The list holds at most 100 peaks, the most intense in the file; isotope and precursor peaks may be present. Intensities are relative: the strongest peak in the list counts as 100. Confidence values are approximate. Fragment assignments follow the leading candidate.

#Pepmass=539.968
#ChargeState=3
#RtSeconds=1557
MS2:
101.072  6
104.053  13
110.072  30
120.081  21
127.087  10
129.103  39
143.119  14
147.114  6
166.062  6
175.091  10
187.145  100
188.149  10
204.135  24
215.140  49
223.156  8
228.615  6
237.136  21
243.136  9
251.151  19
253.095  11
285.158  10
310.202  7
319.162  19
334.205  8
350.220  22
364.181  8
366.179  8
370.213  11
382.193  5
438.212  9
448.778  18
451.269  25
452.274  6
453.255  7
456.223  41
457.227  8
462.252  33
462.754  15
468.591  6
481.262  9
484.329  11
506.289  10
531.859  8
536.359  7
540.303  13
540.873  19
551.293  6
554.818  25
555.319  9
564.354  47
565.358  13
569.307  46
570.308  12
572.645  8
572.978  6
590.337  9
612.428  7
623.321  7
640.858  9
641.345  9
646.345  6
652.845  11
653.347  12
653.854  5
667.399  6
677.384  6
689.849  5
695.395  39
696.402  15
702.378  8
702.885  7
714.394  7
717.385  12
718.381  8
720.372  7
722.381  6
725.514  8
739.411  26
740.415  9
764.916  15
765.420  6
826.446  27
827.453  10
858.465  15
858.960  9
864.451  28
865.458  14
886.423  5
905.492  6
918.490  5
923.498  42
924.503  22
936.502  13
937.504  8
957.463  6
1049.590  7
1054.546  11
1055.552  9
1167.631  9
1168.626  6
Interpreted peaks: 147.114 is y1; 204.135 is y2; 319.162 is y3; 456.223 is y4; 228.615 is y4^2; 569.307 is y5; 285.158 is y5^2; 739.411 is y7; 370.213 is y7^2; 826.446 is y8; 923.498 is y9; 462.252 is y9^2; 1054.546 is y10; 1167.631 is y11; 652.845 is y12^2; 702.378 is y13^2; 468.591 is y13^3; 215.140 is b2; 451.269 is b4; 564.354 is b5; 695.395 is b6; 936.502 is b9; 1049.590 is b10; 129.103 is y1-H2O; 438.212 is y4-H2O; 551.293 is y5-H2O; 722.381 is y7-NH3; 905.492 is y9-H2O; 677.384 is b6-H2O; 918.490 is b9-H2O; 187.145 is a2; 536.359 is a5; 667.399 is a6; 223.156 is HL-CO internal; 237.136 is VH internal; 251.151 is HL internal; 253.095 is HD internal; 350.220 is IVH internal; 366.179 is LHD internal; 382.193 is HLM internal; 481.262 is VHLM internal; 104.053 is immonium M; 110.072 is immonium H; 188.149 is a2 iso1; 452.274 is b4 iso1; 457.227 is y4 iso1; 462.754 is y9^2 iso1; 565.358 is b5 iso1; 570.308 is y5 iso1; 653.347 is y12^2 iso1; 653.854 is y12^2 iso2; 696.402 is b6 iso1; 702.885 is y13^2 iso1; 740.415 is y7 iso1; 827.453 is y8 iso1; 924.503 is y9 iso1; 937.504 is b9 iso1; 1055.552 is y10 iso1; 1168.626 is y11 iso1
Best hit: TIVHLMPSGILHDGK
Estimated confidence: confident, 99%
Formula: C72H120N20O20S | Calculated mass: 1616.8708 Da | Backbone bonds with an ion: 13 of 14 | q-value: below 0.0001 | From protein: Adenylosuccinate synthetase (purA, A0A4P6HPE7)

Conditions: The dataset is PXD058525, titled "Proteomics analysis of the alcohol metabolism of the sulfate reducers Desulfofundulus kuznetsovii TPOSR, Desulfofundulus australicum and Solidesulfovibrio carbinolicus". Sample conditions: material: cells; genotype: wild type; treatment: electron donor: methanol; dose: 20 mM; medium: sulfate basal medium with cobalt and vitamin B12; time: mid-exponential phase. Enzyme used for proteolysis: trypsin. Precursors were fragmented using HCD; instrument: Orbitrap Exploris 480.